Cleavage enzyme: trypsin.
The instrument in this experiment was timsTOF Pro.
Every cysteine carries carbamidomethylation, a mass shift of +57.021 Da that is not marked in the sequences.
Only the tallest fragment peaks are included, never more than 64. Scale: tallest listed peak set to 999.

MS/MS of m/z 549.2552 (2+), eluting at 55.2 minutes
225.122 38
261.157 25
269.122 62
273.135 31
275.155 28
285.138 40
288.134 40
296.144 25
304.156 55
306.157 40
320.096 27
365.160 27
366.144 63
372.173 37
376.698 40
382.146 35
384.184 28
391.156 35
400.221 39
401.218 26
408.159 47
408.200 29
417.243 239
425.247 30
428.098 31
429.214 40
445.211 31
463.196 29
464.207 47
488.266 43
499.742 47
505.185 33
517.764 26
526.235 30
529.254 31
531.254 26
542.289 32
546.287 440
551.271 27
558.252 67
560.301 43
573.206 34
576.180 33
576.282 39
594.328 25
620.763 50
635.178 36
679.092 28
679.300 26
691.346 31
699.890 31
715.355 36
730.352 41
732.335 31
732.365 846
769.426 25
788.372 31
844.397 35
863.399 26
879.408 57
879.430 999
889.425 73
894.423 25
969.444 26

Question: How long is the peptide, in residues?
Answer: Its length is 8 residues.

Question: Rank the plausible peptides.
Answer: AM[+15.9949]FWELER
Confidence: very strong
Alternatives: none found

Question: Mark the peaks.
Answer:
| m/z | ion |
|---|---|
| 304.16 | y2 |
| 417.24 | y3 |
| 546.29 | y4 |
| 732.37 | y5 |
| 879.43 | y6 |
| 366.14 | b3 |
| 400.22 | y3-NH3 |
| 529.25 | y4-NH3 |
| 715.36 | y5-NH3 |
| 730.35 | b6-CH4SO |
| 372.17 | int(ELE) |
| 429.21 | int(WEL) |
| 463.20 | int(FWE) |
| 558.25 | int(WELE) |
| 576.28 | int(FWEL) |

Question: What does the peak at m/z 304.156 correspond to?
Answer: The m/z 304.156 peak is y2, meaning the last 2 residues (ER), charge 1+.

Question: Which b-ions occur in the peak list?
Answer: b3.